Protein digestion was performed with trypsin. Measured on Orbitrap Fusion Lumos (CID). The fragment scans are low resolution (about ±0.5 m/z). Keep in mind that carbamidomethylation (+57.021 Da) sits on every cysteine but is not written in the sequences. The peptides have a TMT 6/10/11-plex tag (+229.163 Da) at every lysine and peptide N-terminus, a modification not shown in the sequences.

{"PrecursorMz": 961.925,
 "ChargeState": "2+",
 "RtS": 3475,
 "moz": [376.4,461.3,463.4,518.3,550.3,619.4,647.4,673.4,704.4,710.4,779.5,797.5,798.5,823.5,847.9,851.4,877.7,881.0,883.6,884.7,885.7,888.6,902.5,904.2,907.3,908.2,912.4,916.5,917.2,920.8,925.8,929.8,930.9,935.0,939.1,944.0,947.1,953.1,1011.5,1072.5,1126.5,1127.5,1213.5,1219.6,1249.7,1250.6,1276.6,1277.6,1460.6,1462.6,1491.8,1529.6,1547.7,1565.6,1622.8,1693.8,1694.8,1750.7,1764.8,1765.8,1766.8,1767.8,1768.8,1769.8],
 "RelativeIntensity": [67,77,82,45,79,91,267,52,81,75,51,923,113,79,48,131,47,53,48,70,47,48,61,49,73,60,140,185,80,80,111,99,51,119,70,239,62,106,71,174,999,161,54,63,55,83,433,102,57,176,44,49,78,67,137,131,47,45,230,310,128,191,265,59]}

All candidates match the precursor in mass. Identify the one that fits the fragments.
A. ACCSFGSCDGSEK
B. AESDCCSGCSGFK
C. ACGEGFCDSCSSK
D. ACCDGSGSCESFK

C (ACGEGFCDSCSSK).

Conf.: secure
Assignments: 376.4 [y1] | 461.3 [b2] | 463.4 [y2] | 518.3 [b3] | 550.3 [y3] | 619.4 [a4] | 647.4 [b4] | 704.4 [b5] | 710.4 [y4] | 779.5 [y5-H2O] | 797.5 [y5] | 798.5 [y5 isotope] | 823.5 [a6] | 851.4 [b6] | 912.4 [y6] | 953.1 [precursor-H2O++] | 1011.5 [b7] | 1072.5 [y7] | 1126.5 [b8] | 1127.5 [b8 isotope] | 1213.5 [b9] | 1219.6 [y8] | 1276.6 [y9] | 1277.6 [y9 isotope] | 1460.6 [b11] | 1462.6 [y11] | 1529.6 [b12-H2O] | 1547.7 [b12] | 1622.8 [y12]